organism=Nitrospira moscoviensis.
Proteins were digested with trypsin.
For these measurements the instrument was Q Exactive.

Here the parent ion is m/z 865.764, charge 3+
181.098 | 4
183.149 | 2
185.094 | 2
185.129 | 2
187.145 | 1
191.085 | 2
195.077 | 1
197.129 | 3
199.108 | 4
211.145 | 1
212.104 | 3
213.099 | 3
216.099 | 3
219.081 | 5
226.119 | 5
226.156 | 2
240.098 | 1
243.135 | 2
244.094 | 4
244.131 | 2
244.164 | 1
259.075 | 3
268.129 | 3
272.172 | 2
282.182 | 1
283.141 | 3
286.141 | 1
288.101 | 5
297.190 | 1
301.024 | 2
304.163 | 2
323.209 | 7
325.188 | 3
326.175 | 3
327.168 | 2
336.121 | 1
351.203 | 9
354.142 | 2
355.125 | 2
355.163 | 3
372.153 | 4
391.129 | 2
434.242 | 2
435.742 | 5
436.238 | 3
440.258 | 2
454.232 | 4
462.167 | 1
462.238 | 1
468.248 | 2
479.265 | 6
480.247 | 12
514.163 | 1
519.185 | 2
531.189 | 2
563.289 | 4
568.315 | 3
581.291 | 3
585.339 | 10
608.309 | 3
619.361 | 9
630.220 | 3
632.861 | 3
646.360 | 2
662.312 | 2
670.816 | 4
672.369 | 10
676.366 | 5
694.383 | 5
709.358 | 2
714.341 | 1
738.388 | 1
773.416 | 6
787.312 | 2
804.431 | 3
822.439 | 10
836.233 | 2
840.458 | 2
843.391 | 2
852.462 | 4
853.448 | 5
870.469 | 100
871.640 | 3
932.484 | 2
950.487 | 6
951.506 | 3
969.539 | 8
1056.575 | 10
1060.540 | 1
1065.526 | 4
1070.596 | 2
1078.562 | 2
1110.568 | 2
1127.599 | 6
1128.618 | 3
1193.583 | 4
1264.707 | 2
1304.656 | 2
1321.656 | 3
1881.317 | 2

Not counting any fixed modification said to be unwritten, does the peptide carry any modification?
Yes, modified as follows: oxidation on M14.

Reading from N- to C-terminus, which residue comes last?
R = arginine.

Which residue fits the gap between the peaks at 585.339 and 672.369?
The step is 87.030; serine (S) has residue mass 87.032 and matches it.

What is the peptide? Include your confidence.
GAPGPVETIQQDQM[+15.9949]ASVPTSPAIER
Match confidence: near certain, 99%

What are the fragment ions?
* 870.469 = y8
* 480.247 = PGPVE internal
* 1056.575 = y10
* 585.339 = y5
* 822.439 = b9
* 672.369 = y6
* 351.203 = PGPV internal
* 969.539 = y9
* 773.416 = y7
* 1127.599 = y11
* 950.487 = b10
* 479.265 = b6
* 853.448 = y8-NH3
* 226.119 = b3
* 219.081 = M[+15.9949]A internal
* 435.742 = y8++
* 372.153 = QQD internal
* 852.462 = y8-H2O
* 181.098 = PT-H2O internal
* 199.108 = PT internal
* 1193.583 = b12
* 454.232 = PTSPA internal
* 244.094 = QD internal
* 608.309 = b7
* 268.129 = PTS-H2O internal
* 216.099 = QD-CO internal
* 283.141 = b4
* 568.315 = y5-NH3
* 581.291 = PGPVET internal
* 804.431 = b9-H2O
* 197.129 = PV internal
* 1321.656 = b13
* 304.163 = y2
* 709.358 = b8
* 191.085 = M[+15.9949]A-CO internal
* 391.129 = DQM[+15.9949] internal
* 185.094 = SP internal
* 185.129 = AI internal
* 243.135 = IE internal
* 1078.562 = b11
* 1110.568 = y11-NH3
* 932.484 = b10-H2O
* 519.185 = QDQM[+15.9949] internal
* 1060.540 = b11-H2O
* 462.167 = DQM[+15.9949]A internal
* 286.141 = PTS internal
* 282.182 = PAI internal

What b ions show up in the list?
b3, b4, b6, b7, b8, b9, b10, b11, b12 and b13.

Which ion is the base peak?
The signal at m/z 870.469 corresponds to y8, namely the last 8 residues (PTSPAIER), charge 1+.

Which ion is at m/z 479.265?
The peak at m/z 479.265 comes from b6, that is, the first 6 residues (GAPGPV), charge 1+.

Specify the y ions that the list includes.
y2, y5, y6, y7, y8, y9, y10 and y11.